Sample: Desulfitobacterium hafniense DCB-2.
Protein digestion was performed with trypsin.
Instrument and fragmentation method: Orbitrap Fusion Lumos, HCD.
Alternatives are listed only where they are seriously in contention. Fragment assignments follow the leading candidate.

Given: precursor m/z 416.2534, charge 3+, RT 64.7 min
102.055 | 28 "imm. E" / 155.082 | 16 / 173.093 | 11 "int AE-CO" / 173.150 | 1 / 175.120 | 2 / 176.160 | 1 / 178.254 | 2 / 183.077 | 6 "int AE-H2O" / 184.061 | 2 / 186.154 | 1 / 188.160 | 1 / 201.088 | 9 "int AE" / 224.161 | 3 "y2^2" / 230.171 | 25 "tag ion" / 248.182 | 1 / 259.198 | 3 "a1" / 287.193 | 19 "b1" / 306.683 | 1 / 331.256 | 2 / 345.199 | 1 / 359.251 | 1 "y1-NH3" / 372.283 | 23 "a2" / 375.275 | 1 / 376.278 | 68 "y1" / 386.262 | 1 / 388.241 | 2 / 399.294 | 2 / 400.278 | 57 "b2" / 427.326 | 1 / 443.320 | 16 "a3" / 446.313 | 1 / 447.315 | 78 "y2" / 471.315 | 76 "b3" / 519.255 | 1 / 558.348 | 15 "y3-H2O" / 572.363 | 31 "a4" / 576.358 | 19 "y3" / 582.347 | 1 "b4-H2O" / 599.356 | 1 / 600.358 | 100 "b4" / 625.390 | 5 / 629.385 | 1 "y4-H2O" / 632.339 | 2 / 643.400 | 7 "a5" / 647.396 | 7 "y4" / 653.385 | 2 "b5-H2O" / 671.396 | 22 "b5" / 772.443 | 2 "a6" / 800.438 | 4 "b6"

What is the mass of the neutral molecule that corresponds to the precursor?
Neutral mass = 3 × (m/z − 1.00728) = 1245.738 Da.

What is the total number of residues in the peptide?
8 amino acid residues.

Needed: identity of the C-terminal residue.
The residue is lysine (K).

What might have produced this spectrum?
- [TMT6plex]-GLAEAEAK[TMT6plex] [confident, 99%]

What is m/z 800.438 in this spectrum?
For m/z 800.438, the assignment is b6: the first 6 residues (GLAEAE), charge 1+.

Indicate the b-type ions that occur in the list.
b1, b2, b3, b4, b5 and b6.

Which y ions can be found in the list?
y1, y2, y3 and y4.

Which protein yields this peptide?
Band 7 protein (Dhaf_3314, B8G2I2), residues 387 to 394.